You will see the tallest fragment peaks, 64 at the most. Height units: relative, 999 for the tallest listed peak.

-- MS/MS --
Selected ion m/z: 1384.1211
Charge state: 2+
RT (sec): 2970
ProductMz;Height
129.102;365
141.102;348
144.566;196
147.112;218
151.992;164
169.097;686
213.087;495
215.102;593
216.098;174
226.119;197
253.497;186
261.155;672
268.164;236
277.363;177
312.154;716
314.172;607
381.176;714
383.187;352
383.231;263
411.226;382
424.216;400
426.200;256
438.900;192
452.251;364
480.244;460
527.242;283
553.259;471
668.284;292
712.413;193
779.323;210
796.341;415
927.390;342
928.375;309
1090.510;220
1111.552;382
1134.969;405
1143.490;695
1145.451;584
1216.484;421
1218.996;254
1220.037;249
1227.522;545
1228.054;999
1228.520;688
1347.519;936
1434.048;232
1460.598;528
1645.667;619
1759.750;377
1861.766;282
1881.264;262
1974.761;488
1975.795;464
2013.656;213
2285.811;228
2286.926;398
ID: VDVPAPDVNTNGQIMAW[Oxidation]M[Oxidation]QDEYNK
Confidence: 95%
Close rivals: none close
Formula: C118H179N31O42S2
Monoisotopic mass: 2766.2265 Da
Precursor error: +0.4 ppm
Residues whose order the peaks leave open: V1-D2, P6-T10, G12-Q13, W17-M18
Matched peaks:
- 129.102: y1-H2O
- 141.102: internal PA-CO
- 147.112: y1
- 169.097: internal PA
- 213.087: internal PD
- 215.102: b2
- 216.098: internal NT
- 261.155: y2
- 268.164: internal VPA
- 312.154: internal DVP
- 314.172: b3
- 381.176: internal PAPD
- 411.226: b4
- 424.216: y3
- 480.244: internal PAPDV
- 527.242: internal PDVNT
- 553.259: y4
- 668.284: y5
- 779.323: y6-NH3
- 796.341: y6
- 1134.969: y19-NH3 2+
- 1143.490: y19 2+
- 1145.451: y8
- 1216.484: y9
- 1218.996: y21-NH3 2+
- 1227.522: y21 2+
- 1347.519: y10
- 1460.598: y11
- 1645.667: y13
- 1759.750: y14

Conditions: Protease used: trypsin. Spectra were recorded on Q Exactive HF using HCD fragmentation.